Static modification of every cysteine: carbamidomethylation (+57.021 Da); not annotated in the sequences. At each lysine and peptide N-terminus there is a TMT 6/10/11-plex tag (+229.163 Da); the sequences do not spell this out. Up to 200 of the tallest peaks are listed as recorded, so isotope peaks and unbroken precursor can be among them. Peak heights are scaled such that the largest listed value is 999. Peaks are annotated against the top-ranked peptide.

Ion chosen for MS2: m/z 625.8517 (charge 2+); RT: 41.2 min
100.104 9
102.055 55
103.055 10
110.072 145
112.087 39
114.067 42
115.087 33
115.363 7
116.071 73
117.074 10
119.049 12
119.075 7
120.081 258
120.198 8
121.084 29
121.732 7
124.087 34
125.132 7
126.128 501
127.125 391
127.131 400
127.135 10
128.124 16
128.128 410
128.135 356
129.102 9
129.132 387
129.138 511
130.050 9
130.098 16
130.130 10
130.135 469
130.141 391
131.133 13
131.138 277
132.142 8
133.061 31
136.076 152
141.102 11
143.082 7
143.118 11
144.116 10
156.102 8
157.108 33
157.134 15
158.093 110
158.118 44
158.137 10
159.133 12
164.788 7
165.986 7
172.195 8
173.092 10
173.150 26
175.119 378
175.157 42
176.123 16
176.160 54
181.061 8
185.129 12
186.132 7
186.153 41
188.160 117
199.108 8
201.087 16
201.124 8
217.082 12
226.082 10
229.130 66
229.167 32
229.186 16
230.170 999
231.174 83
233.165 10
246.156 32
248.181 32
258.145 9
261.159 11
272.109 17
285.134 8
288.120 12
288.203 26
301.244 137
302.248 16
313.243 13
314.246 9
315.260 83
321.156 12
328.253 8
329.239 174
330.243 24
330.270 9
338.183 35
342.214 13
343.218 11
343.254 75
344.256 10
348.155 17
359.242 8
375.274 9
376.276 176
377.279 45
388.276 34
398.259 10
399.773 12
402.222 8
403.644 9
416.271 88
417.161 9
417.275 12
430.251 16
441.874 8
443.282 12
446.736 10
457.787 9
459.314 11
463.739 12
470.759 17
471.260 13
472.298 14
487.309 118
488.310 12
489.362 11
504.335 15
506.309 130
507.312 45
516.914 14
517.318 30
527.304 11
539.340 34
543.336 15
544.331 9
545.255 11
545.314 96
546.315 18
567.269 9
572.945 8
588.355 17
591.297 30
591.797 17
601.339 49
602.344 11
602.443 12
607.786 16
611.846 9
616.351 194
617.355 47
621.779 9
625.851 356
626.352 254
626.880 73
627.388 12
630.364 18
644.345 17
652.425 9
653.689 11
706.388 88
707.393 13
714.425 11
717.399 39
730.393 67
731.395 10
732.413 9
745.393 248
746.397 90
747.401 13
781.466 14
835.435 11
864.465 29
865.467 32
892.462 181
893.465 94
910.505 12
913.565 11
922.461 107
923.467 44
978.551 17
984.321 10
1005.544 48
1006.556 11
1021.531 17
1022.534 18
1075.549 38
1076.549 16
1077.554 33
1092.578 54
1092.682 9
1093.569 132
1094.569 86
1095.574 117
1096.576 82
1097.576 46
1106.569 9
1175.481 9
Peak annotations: 175.119 is y1 +R, 246.156 is y2 +A, 359.242 is y3 +L, 506.309 is y4 +F, 706.388 is y6 +AE, 835.435 is y7 +E, 922.461 is y8 +S, 329.239 is b1 +V, 416.271 is b2 +S, 545.314 is b3 +E, 616.351 is b4 +A, 745.393 is b5 +E, 892.462 is b6 +F, 1005.544 is b7 +L, 157.108 is y1-H2O, 158.093 is y1-NH3, 229.130 is y2-NH3, 342.214 is y3-NH3, 398.259 is b2-H2O, 527.304 is b3-H2O, 301.244 is a1, 388.276 is a2, 517.318 is a3, 588.355 is a4, 717.399 is a5, 864.465 is a6, 625.851 is p++, 288.120 is int. SEA, 348.155 is int. AEF, 417.161 is int. SEAE, 102.055 is Imm-E, 112.087 is Imm-R-NH3, 120.081 is Imm-F, 230.170 is cleaved tag, 126.128 is tag reporter, 127.125 is tag reporter, 127.131 is tag reporter, 127.135 is tag reporter, 128.124 is tag reporter, 128.128 is tag reporter, 128.135 is tag reporter, 129.132 is tag reporter, 129.138 is tag reporter, 130.130 is tag reporter, 130.135 is tag reporter, 130.141 is tag reporter, 131.133 is tag reporter, 131.138 is tag reporter, 121.084 is Imm-F isotope, 132.142 is tag reporter isotope, 176.123 is y1 isotope, 231.174 is cleaved tag isotope, 302.248 is a1 isotope, 330.243 is b1 isotope, 417.275 is b2 isotope, 507.312 is y4 isotope, 546.315 is b3 isotope, 617.355 is b4 isotope, 626.352 is p++ isotope, 707.393 is y6 isotope, 746.397 is b5 isotope, 747.401 is b5 2nd isotope, 865.467 is a6 isotope, 893.465 is b6 isotope, 923.467 is y8 isotope, 1006.556 is b7 isotope
Best match: VSEAEFLAR, 99%
Mods: only the fixed ones; Chemical formula: C53[13C]4H92N13[15N]O17; Error: +1.5 ppm; Matched intensity: 73%; Protein: Transcription termination factor 4, mitochondrial (Mterf4, Q8BVN4); Protein's organism: Mus musculus; Precursor neutral mass: 1249.689 Da

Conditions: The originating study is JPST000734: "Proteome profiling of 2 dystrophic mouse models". organism=Mus musculus. Sample conditions: strain: C57BL/6 background; material: tibialis anterior muscle; health: mixed: healthy and Duchenne muscular dystrophy models; time: 80 weeks of age; multiplexed genotypes: wild type, mdx, mdx52 (3 mice each); fraction: IEF fraction 49. The protease used was trypsin. Spectra were recorded on Q Exactive using HCD fragmentation.